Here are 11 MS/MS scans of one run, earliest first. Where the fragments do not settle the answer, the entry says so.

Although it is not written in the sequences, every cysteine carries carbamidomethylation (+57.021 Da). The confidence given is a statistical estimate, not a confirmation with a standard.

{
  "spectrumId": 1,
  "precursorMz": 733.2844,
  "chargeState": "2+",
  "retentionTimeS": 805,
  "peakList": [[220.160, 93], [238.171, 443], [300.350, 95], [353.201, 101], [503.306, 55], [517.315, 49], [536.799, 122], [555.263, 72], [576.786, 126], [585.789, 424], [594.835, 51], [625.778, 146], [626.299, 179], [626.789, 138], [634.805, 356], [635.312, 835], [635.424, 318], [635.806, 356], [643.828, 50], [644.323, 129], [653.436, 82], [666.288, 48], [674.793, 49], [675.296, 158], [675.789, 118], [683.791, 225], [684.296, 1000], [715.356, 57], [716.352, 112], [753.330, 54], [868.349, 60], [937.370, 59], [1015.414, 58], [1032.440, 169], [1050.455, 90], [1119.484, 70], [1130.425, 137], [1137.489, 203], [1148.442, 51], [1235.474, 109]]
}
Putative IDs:
* K(+4)SLS(ph)DS(ph)ESDDSK(+4)	tentative
* K(+4)S(ph)LSDS(ph)ESDDSK(+4)	speculative
* K(+4)S(ph)LS(ph)DSESDDSK(+4)	speculative
The site of the modification is ambiguous.
Protein match: Chromobox protein homolog 3 (CBX3, Q13185)
Residues: 92-103
Measured neutral mass: 1464.554 Da
Assignments (best match): 238.171: y2; 353.201: y3; 555.263: y5; 684.296: y6; 220.160: b2; 666.288: y6-18; 753.330: y7-98; 868.349: y8-98; 1148.442: y10-98; 1235.474: y11-98; 1130.425: b10-98

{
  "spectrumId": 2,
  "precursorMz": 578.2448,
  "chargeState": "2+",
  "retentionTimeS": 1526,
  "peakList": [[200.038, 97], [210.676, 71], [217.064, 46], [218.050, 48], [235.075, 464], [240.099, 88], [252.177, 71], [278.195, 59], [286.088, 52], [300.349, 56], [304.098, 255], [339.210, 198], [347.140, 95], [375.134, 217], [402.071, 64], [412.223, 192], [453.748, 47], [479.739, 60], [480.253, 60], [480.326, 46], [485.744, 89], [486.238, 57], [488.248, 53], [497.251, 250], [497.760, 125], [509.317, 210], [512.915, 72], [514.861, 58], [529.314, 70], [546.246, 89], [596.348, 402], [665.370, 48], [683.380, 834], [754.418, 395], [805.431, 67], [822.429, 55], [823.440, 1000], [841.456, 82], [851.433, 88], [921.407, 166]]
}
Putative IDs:
* SM(ox)S(ph)ASSGLSAR(+6)	firm
Calculated mass: 1154.4734 Da
Protein match: Serine/threonine-protein kinase MRCK alpha (CDC42BPA, Q5VT25)
Residues: 1627-1637
Measured neutral mass: 1154.475 Da
Assignments: 252.177: y2; 339.210: y3; 509.317: y5; 596.348: y6; 683.380: y7; 754.418: y8; 235.075: b2; 402.071: b3; 665.370: y7-18; 823.440: y9-98; 412.223: y9-98^2; 485.744: y10-98^2; 217.064: b2-18; 304.098: b3-98; 375.134: b4-98; 546.246: p-64^2

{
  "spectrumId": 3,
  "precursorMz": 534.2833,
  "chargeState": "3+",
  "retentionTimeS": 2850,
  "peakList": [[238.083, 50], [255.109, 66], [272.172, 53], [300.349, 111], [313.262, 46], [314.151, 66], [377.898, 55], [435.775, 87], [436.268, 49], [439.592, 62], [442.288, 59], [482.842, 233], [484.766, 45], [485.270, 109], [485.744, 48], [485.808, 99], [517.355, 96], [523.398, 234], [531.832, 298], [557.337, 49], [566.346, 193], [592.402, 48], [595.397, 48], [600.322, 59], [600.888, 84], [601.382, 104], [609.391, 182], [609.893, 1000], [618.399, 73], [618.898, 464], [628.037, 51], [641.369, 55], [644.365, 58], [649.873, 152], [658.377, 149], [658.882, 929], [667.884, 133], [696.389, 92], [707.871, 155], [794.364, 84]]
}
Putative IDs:
* SVGQS(ph)PLR(+6)S(ph)PLK(+4)R(+6)	good
Calculated mass: 1599.8240 Da
Protein match: Bridge-like lipid transfer protein family member 1 (BLTP1, Q2LD37)
Residues: 1297-1309
Measured neutral mass: 1599.828 Da
Assignments: 313.262: y2; 523.398: y4; 531.832: y8^2; 707.871: y11^2; 482.842: y8-98^2; 566.346: y9-98^2; 658.882: y11-98^2

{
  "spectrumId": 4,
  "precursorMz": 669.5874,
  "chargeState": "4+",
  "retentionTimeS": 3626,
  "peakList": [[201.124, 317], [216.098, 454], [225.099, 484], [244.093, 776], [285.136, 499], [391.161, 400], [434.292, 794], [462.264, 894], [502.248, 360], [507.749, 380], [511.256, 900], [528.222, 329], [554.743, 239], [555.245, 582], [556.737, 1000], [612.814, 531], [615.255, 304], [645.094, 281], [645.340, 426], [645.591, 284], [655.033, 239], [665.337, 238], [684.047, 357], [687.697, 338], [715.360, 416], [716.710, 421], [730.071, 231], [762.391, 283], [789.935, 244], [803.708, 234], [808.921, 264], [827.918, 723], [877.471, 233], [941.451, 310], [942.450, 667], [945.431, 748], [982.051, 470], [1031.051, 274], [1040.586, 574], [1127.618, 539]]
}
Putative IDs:
* NEFHSPIGLTR(+6)PSPDER(+6)ES(ph)PSVK(+4)	good
Calculated mass: 2674.3093 Da
Protein match: Myocyte-specific enhancer factor 2C (MEF2C, Q06413)
Residues: 441-463
Measured neutral mass: 2674.320 Da
Assignments: 434.292: y4; 511.256: y8^2; 1031.051: y18^2; 687.697: y18^3; 716.710: y19^3; 762.391: y20^3; 244.093: b2; 391.161: b3; 528.222: b4; 615.255: b5; 827.918: b15^2; 462.264: y8-98^2; 502.248: y8-18^2; 982.051: y18-98^2; 216.098: a2; 645.094: p-98^4; 665.337: p-17^4; 225.099: internal-HS; 285.136: internal-FH; 645.340: p-98^4 13C; 645.591: p-98^4 13C2

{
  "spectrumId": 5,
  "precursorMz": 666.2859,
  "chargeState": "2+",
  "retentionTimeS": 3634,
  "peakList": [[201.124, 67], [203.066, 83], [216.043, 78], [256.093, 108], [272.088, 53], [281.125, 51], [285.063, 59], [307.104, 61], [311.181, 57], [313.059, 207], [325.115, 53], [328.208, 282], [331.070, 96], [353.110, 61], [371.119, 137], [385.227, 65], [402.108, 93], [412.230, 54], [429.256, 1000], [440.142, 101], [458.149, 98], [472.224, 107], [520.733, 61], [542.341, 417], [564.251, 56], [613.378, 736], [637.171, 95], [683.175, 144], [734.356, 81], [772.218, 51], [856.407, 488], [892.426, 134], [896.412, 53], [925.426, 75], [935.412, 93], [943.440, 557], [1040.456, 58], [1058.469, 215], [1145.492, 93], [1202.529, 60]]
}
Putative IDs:
* EGSDSY(ph)AITFR(+6)	firm
Calculated mass: 1330.5538 Da
Protein match: 1-phosphatidylinositol 4,5-bisphosphate phosphodiesterase gamma-2 (PLCG2, P16885)
Residues: 675-685
Measured neutral mass: 1330.557 Da
Assignments: 328.208: y2; 429.256: y3; 542.341: y4; 613.378: y5; 856.407: y6; 943.440: y7; 472.224: y7^2; 1058.469: y8; 1145.492: y9; 1202.529: y10; 311.181: y2-17; 412.230: y3-17; 925.426: y7-18; 1040.456: y8-18; 520.733: y8-18^2; 564.251: y9-18^2; 256.093: b3-18; 371.119: b4-18; 458.149: b5-18; 772.218: b7-18; 203.066: internal-SD; 313.059: internal-SY(ph)-18; 331.070: internal-SY(ph); 402.108: internal-SY(ph)A; 216.043: Imm-Y(ph)

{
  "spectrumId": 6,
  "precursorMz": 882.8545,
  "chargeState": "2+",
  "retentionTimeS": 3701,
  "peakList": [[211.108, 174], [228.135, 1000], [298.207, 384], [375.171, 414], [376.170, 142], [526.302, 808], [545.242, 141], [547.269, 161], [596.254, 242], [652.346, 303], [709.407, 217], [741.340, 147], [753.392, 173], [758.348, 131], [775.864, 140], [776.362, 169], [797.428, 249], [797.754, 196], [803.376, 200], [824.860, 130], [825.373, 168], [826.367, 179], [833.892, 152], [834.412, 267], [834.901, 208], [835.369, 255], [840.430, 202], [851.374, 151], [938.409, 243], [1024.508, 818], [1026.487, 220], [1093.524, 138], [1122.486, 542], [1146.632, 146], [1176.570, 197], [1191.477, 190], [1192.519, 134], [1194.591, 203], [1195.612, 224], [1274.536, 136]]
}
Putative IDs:
* VQM(ox)TS(ph)PSSTGS(ph)PMFK(+4)	good
Calculated mass: 1763.6850 Da
Protein match: Nuclear pore complex protein Nup153 (NUP153, P49790)
Residues: 512-526
Measured neutral mass: 1763.694 Da
Assignments: 298.207: y2; 526.302: y4; 851.374: y7; 938.409: y8; 1122.486: y10; 228.135: b2; 375.171: b3; 652.346: y6-98; 753.392: y7-98; 840.430: y8-98; 1024.508: y10-98; 596.254: y11-98^2; 211.108: b2-17; 545.242: b5-98; 376.170: internal-PMF

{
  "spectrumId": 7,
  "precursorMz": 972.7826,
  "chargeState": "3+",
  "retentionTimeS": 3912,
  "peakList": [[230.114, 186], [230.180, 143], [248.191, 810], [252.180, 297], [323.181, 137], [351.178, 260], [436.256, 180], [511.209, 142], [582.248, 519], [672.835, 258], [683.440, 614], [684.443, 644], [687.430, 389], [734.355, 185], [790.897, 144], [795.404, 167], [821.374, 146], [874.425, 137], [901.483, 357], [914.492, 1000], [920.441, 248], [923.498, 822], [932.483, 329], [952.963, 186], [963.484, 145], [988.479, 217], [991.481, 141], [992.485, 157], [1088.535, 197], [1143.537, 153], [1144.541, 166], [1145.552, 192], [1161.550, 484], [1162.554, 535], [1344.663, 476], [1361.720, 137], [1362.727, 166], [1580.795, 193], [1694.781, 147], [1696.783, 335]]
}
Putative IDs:
* TQS(ph)GSSLSLASAATTEPESVHSGGTPSQR(+6)	speculative
* TQSGS(ph)SLSLASAATTEPESVHSGGTPSQR(+6)	speculative
* TQSGSS(ph)LSLASAATTEPESVHSGGTPSQR(+6)	speculative
The site of the modification is ambiguous.
Measured neutral mass: 2915.326 Da
Assignments (best match): 795.404: y8; 1344.663: y13; 672.835: y13^2; 952.963: y19^2; 988.479: y20^2; 1088.535: y22^2; 230.114: b2

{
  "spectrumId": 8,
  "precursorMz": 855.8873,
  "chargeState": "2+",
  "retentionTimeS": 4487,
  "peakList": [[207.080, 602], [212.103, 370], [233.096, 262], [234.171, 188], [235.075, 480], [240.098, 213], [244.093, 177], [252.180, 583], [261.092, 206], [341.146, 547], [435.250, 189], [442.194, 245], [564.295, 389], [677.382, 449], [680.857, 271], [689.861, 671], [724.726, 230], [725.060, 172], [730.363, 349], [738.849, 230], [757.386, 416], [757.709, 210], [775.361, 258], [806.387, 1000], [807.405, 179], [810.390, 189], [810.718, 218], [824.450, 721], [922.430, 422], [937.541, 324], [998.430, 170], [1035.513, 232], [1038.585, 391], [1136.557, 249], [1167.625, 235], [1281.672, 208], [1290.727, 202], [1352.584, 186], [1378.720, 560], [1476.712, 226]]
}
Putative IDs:
* M(ox)SPNETLFLES(ph)TNK(+4)	tentative
* M(ox)SPNETLFLEST(ph)NK(+4)	tentative
The site of the modification is ambiguous.
Measured neutral mass: 1709.760 Da
Assignments (best match): 775.361: y6; 922.430: y7; 1035.513: y8; 1136.557: y9; 1476.712: y12; 738.849: y12^2; 235.075: b2; 435.250: y4-98; 564.295: y5-98; 677.382: y6-98; 824.450: y7-98; 937.541: y8-98; 1038.585: y9-98; 1167.625: y10-98; 1281.672: y11-98; 1378.720: y12-98; 689.861: y12-98^2; 207.080: a2; 212.103: internal-PN; 244.093: internal-NE; 341.146: internal-PNE; 442.194: internal-PNET

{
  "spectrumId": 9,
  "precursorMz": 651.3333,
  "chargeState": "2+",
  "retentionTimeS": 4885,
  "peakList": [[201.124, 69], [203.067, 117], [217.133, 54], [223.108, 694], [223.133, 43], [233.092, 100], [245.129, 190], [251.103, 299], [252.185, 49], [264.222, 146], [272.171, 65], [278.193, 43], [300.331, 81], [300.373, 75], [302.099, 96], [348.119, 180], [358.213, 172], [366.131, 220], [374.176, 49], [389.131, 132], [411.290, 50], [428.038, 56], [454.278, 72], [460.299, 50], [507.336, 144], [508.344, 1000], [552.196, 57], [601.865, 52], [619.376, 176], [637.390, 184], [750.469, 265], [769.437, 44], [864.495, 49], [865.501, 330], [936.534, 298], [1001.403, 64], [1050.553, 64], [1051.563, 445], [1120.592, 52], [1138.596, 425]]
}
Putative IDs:
* YSDADIEPFLK(+4)	firm
Calculated mass: 1300.6489 Da
Protein match: Cytoskeleton-associated protein 5 (CKAP5, Q14008)
Residues: 1860-1870
Measured neutral mass: 1300.652 Da
Assignments: 264.222: y2; 411.290: y3; 508.344: y4; 637.390: y5; 750.469: y6; 865.501: y7; 936.534: y8; 1051.563: y9; 1138.596: y10; 251.103: b2; 366.131: b3; 552.196: b5; 619.376: y5-18; 1120.592: y10-18; 233.092: b2-18; 348.119: b3-18; 223.108: a2; 203.067: internal-SD; 217.133: internal-PF-28; 245.129: internal-PF; 302.099: internal-DAD; 358.213: internal-PFL; 389.131: internal-SDAD

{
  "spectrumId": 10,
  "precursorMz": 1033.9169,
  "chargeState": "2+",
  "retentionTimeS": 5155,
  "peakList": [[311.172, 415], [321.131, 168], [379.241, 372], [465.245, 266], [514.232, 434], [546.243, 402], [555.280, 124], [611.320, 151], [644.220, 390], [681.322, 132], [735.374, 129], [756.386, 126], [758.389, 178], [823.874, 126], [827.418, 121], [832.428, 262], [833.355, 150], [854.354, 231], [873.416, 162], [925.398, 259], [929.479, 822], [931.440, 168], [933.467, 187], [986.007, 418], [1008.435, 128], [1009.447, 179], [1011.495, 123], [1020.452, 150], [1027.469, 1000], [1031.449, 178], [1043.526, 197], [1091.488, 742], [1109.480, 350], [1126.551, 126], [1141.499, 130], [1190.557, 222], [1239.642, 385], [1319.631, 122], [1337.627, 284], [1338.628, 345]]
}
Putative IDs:
* S(ph)VSENS(ph)LVAM(ox)DFSGQTGR(+6)	tentative
* SVS(ph)ENS(ph)LVAM(ox)DFSGQTGR(+6)	speculative
* S(ph)VS(ph)ENSLVAM(ox)DFSGQTGR(+6)	speculative
The site of the modification is ambiguous.
Protein match: Growth factor receptor-bound protein 10 (GRB10, Q13322)
Residues: 426-443
Measured neutral mass: 2065.819 Da
Assignments (best match): 611.320: y6; 758.389: y7; 873.416: y8; 1020.452: y9; 1091.488: y10; 546.243: y10^2; 1190.557: y11; 1126.551: y11-64; 1239.642: y12-64

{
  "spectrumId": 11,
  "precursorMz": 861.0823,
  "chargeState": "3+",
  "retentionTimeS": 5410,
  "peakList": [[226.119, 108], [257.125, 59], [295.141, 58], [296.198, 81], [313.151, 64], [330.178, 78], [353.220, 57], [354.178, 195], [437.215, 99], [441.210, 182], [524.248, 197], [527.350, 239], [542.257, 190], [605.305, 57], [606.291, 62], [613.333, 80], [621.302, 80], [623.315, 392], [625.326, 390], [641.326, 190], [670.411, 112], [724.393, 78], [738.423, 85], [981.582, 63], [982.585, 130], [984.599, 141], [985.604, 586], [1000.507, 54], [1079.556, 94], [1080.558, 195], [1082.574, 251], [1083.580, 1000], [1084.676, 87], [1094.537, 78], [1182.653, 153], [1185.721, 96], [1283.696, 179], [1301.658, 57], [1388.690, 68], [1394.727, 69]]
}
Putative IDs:
* S(ph)LLGLDSGELQSGPESSSSPGVHVR(+6)	tentative
Measured neutral mass: 2580.225 Da
Assignments: 670.411: y6; 1301.658: y13; 1388.690: y14; 1094.537: y22^2; 1000.507: y10-18; 296.198: b3-98; 353.220: b4-98

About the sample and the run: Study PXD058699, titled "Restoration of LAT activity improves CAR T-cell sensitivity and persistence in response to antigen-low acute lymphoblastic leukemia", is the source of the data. Taxon: Homo sapiens. Experimental condition: strain: Jurkat (CD22BBz CAR clone) co-incubated with NALM6; material: cells; time: 15 min co-incubation; extract: phosphopeptides (TiO2 and Fe-NTA enrichment); fraction: high pH fraction 11. The protein sample was treated with trypsin for digestion. Recorded with HCD fragmentation (instrument: Q Exactive HF-X).